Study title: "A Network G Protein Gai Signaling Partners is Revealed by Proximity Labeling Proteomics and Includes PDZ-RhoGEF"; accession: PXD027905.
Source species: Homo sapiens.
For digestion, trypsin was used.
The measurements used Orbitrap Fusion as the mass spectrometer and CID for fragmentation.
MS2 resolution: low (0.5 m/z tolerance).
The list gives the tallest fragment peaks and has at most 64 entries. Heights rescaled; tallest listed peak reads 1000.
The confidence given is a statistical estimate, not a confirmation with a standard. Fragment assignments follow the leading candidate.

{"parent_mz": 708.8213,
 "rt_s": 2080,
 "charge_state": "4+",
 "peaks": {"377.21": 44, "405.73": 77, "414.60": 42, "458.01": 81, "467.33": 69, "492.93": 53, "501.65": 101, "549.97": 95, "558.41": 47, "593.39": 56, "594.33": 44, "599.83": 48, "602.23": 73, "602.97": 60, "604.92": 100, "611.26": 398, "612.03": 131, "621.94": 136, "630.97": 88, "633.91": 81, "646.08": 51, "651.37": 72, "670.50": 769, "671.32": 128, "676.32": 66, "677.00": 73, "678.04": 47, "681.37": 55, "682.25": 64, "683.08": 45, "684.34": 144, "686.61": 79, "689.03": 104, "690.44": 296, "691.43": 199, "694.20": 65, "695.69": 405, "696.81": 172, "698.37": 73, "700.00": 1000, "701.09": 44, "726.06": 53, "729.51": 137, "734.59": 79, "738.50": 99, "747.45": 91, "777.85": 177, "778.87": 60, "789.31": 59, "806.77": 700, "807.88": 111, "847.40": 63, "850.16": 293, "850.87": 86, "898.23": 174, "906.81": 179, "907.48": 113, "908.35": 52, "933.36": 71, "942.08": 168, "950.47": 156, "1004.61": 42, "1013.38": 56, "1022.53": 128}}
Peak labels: y11++ (549.97) | b12++ (611.26) | y13++ (621.94) | y14++ (670.50) | b6-H2O+ (684.34) | b15-H2O++ (738.50) | b15++ (747.45) | y16++ (777.85) | y17++ (806.77) | y9-NH3+ (847.40) | y18++ (850.16) | y19++ (906.81) | b9+ (933.36) | y20++ (950.47) | y22++ (1022.53)
Candidate sequences: {"(+229.16)-PGSGSSSGSSNSGSQPGSHPGSQSGSGER": "90%"}
Modified residues: a TMT 6/10/11-plex tag on the N-terminus
Molecular formula: C106[13C]4H175N38[15N]O49
Theoretical neutral mass: 2831.2505 Da
Mass error: +2.0 ppm
Share of listed intensity explained: 39%
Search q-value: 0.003
Species: Homo sapiens
Measured neutral mass: 2831.256 Da
Residues whose order the peaks leave open: P1-S7, G8-S9, S14-Q15, G17-S18, H19-R29